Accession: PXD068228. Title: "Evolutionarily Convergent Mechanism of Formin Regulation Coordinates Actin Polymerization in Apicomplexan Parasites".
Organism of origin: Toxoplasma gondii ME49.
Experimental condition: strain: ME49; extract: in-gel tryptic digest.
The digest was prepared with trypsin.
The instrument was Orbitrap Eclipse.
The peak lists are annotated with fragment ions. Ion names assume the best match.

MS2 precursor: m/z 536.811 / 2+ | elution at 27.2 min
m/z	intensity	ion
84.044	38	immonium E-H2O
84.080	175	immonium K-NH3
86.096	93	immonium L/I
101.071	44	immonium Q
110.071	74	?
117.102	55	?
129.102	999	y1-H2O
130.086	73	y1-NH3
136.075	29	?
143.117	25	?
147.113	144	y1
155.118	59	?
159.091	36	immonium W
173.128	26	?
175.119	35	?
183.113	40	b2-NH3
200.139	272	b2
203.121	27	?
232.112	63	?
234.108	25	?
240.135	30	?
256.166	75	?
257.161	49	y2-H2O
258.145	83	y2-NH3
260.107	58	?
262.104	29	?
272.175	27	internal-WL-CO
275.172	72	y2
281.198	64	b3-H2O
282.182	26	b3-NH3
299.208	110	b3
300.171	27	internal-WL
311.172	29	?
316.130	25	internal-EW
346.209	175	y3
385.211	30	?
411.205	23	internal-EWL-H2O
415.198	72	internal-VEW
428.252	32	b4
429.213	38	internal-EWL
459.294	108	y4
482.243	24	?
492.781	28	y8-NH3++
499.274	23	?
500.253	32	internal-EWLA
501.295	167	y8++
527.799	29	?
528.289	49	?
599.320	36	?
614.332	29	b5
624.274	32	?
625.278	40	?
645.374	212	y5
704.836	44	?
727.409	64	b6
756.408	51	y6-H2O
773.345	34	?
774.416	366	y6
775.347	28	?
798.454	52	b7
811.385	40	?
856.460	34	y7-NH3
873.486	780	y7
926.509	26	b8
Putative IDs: {"AKVEWLAQK": "99%"}
Molecular formula: C50H81N13O13
Bonds covered: 8 of 8
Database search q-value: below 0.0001
Protein: RNA helicase (TGME49_256770, A0A125YSV6)
Residues: 272-280
Organism: Toxoplasma gondii
Measured neutral mass: 1071.607 Da